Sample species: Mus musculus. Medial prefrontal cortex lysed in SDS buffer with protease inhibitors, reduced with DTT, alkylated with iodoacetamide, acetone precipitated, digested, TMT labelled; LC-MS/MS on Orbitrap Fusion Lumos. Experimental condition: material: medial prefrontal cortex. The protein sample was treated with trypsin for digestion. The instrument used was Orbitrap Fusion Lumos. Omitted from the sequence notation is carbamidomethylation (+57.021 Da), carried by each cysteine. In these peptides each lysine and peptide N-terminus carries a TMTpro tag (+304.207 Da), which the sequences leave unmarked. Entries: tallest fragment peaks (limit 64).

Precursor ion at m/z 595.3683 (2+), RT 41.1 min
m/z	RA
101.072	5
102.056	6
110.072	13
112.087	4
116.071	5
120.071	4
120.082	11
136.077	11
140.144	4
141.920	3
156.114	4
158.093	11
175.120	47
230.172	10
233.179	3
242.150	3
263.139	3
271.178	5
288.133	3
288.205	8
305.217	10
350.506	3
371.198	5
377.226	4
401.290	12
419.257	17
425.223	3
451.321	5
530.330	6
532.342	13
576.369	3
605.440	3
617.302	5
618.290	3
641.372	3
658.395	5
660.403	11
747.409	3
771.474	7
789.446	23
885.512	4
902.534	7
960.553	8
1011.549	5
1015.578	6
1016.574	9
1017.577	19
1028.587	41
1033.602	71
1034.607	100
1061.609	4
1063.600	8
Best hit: NIQELLR [0.98]
Molecular formula: C46[13C]7H93N13[15N]2O15
Precursor mass error: +5.8 ppm
Share of listed intensity explained: 35%
Neutral mass: 1188.722 Da
Stretches of unproven order: none
What each peak is:
  175.12 y1
  288.21 y2
  401.29 y3
  530.33 y4
  658.40 y5
  771.47 y6
  419.26 b1
  532.34 b2
  660.40 b3
  789.45 b4
  902.53 b5
  158.09 y1-NH3
  271.18 y2-NH3
  641.37 y5-NH3
  885.51 b5-NH3
  101.07 immonium Q
  102.06 immonium E
  112.09 immonium R-NH3
  305.22 intact tag